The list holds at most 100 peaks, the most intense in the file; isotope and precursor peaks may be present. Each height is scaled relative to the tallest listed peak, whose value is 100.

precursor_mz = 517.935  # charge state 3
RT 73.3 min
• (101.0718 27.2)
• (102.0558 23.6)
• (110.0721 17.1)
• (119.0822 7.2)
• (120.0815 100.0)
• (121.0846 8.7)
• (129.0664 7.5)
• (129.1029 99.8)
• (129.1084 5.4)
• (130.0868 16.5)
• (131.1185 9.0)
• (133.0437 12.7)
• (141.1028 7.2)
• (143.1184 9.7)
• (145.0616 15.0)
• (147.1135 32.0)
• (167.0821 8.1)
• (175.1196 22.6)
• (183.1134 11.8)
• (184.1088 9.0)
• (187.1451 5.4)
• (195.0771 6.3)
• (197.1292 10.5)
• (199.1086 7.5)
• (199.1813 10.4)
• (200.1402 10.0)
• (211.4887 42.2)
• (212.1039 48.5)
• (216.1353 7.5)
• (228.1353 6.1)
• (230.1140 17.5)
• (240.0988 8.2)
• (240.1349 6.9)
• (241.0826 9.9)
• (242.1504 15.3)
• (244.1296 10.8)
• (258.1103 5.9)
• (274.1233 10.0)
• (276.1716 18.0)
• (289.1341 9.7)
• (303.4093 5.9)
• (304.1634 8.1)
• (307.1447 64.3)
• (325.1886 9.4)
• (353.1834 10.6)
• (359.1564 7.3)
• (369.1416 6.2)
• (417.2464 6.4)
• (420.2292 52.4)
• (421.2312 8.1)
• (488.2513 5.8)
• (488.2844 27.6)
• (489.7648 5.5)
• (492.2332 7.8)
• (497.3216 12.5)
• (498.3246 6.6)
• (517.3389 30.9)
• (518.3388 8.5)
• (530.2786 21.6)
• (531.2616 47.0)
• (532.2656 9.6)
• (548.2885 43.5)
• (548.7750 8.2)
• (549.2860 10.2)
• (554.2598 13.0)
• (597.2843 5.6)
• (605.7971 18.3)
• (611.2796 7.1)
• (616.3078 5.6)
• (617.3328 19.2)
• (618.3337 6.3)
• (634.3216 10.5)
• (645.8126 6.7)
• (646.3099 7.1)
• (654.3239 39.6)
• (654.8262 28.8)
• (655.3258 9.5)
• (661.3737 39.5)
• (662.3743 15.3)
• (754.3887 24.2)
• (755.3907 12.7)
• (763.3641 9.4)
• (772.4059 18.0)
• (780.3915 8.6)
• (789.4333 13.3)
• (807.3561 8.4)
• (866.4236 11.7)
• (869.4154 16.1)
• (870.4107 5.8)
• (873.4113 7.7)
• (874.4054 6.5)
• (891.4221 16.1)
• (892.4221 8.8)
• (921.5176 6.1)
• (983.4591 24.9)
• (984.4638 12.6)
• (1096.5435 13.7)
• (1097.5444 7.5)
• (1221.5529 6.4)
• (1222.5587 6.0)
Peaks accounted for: 147.1135 is y1+ | 307.1447 is y2+ | 420.2292 is y3+ | 548.2885 is y4+ | 661.3737 is y5+ | 789.4333 is y6+ | 276.1716 is b2+ | 634.3216 is b5+ | 763.3641 is b6+ | 891.4221 is b7+ | 129.1029 is y1-H2O+ | 130.0868 is y1-NH3+ | 289.1341 is y2-H2O+ | 530.2786 is y4-H2O+ | 531.2616 is y4-NH3+ | 772.4059 is y6-NH3+ | 488.2513 is b4-NH3+ | 616.3078 is b5-H2O+ | 873.4113 is b7-H2O+ | 359.1564 is int TQE | 101.0718 is Q immonium | 102.0558 is E immonium | 120.0815 is F immonium | 133.0437 is C(cam) immonium | 121.0846 is F immonium 13C | 421.2312 is y3+ 13C | 532.2656 is y4-NH3+ 13C | 662.3743 is y5+ 13C | 892.4221 is b7+ 13C
Peptide call: FKTQEEQLQLC(cam)K [very strong]
Mods: carbamidomethylation on C11
Chemical formula: C67H110N18O22S
Intensity explained: 46%
Protein: Malic enzyme (Men-b, E1JIZ4)
Species: Drosophila melanogaster
Precursor neutral mass: 1550.783 Da
Residues the ladder does not order: F1-K2, T3-E5
Looks chimeric with: SGVPNLNDHEAIER/3 at m/z 517.59, with 145.0616 is b2+ | 175.1196 is y1+ | 244.1296 is b3+ | 304.1634 is y2+ | 417.2464 is y3+ | 488.2844 is y4+ | 754.3887 is y6+ | 869.4154 is y7+ | 983.4591 is y8+ | 1096.5435 is y9+

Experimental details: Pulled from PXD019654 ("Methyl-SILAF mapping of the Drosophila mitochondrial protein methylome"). Source species: Drosophila melanogaster. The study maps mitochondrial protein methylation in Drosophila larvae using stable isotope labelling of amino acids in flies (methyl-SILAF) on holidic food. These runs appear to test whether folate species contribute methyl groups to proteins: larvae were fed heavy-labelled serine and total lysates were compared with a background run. enzyme=trypsin. Which fragmentation method? HCD.